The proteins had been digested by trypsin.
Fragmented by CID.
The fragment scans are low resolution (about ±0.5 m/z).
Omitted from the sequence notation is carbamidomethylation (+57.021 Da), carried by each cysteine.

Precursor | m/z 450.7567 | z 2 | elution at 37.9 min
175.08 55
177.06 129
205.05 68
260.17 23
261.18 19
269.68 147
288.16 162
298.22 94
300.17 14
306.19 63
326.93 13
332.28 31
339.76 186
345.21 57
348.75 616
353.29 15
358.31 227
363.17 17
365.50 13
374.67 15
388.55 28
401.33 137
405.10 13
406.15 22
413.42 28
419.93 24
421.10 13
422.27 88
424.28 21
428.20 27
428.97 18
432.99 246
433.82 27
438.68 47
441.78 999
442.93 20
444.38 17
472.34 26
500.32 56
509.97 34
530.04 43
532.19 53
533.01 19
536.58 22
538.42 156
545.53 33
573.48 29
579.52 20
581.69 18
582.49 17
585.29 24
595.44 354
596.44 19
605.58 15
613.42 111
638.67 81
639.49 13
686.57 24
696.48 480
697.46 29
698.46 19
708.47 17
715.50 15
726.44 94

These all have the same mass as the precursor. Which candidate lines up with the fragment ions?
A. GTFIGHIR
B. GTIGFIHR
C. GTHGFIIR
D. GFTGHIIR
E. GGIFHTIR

D, sequence GFTGHIIR.

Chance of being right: 0.99
Fragment ions:
175.08  y1
177.06  a2
205.05  b2
269.68  y4++
288.16  b3-H2O or y2
298.22  y5++ or b6-H2O++
306.19  b3
339.76  y6-H2O++
345.21  b4-H2O
348.75  y6++
401.33  y3
422.27  y7++
441.78  precursor-H2O++
500.32  b5
538.42  y4
595.44  y5
596.44  y5 13C
613.42  b6
696.48  y6
697.46  y6 13C
726.44  b7